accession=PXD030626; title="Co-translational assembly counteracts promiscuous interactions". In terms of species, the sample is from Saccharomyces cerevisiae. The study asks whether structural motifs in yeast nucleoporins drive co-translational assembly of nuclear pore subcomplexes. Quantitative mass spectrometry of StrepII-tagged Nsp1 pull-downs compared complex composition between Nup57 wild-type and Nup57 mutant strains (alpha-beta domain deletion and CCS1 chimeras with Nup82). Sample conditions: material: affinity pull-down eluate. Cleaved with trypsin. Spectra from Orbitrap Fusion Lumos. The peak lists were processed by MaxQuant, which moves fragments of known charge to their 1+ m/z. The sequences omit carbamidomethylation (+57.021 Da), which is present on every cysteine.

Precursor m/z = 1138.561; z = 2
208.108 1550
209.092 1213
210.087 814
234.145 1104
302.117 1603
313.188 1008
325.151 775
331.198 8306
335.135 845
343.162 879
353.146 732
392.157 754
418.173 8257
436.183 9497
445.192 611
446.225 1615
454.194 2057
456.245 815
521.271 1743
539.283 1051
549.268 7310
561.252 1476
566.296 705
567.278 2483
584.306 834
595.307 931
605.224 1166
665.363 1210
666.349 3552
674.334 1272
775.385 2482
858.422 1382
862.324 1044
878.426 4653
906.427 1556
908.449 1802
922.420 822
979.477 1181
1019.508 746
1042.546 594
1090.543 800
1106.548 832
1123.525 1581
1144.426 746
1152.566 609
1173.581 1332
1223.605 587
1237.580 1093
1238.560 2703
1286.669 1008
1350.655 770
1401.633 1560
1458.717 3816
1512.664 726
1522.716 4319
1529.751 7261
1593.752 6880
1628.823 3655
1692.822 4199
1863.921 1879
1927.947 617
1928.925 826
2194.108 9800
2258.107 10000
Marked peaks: 234.145 = y2 +SK; 331.198 = y3 +P; 446.225 = y4 +D; 561.252 = y5 +D; 674.334 = y6 +L; 775.385 = y7 +T; 906.427 = y8 +M; 1019.508 = y9 +I; 1090.543 = y10 +A; 1237.580 = y11 +M[Oxidation]; 1350.655 = y12 +I; 1522.716 = y14 +GD; 1593.752 = y15 +A; 1692.822 = y16 +V; 584.306 = b6; 313.188 = y3-H2O; 1173.581 = y11-CH4SO; 1286.669 = y12-CH4SO; 1458.717 = y14-CH4SO; 1529.751 = y15-CH4SO; 1628.823 = y16-CH4SO; 208.108 = b2-H2O; 209.092 = b2-NH3; 353.146 = b4-NH3; 454.194 = b5-NH3; 566.296 = b6-H2O; 567.278 = b6-NH3; 665.363 = b7-H2O; 666.349 = b7-NH3; 908.449 = b10-H2O; 343.162 = internal-PGST; 445.192 = internal-TLDD; 456.245 = internal-PGSTI
Best match: QPGSTIVAGDIM[Oxidation]AIMTLDDPSK (0.90); or QPGSTIVAGDIMAIM[Oxidation]TLDDPSK (0.05)
Molecular formula: C96H162N24O35S2
Share of listed intensity explained: 49%
Bonds covered: 14 of 21
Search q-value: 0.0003
Species: Saccharomyces cerevisiae
Observed mass: 2275.107 Da